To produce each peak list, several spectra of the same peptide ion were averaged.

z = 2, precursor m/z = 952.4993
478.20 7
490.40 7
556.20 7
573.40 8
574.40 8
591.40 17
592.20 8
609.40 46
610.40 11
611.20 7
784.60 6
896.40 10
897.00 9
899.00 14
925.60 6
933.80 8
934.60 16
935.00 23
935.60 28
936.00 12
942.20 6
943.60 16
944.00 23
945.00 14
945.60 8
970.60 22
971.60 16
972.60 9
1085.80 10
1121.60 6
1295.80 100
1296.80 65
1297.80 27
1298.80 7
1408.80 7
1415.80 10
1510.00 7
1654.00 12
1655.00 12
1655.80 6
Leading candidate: IHGSTIPIDGEFFTLTR 99%
Molecular formula: C87H134N22O26
Calculated monoisotopic mass: 1902.9840 Da
Matched intensity: 60%
Backbone bonds with an ion: 9 of 16
Fragment assignments: {"y11": 1295.80, "y11 isotope": 1296.80, "b6": 609.40, "y8": 970.60, "b6-H2O": 591.40, "b9": 934.60, "y8 isotope": 971.60, "precursor-H2O²⁺": 943.60, "y15 isotope": 1655.00, "y15": 1654.00, "b6 isotope": 610.40, "y9": 1085.80, "y16²⁺": 896.40, "y13": 1510.00, "y12": 1408.80, "b5-H2O": 478.20, "y4": 490.40, "y6": 784.60}

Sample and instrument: The sample analysed here came from Danio rerio. Fragmentation = CID. The fragment scans are low resolution (about ±0.5 m/z).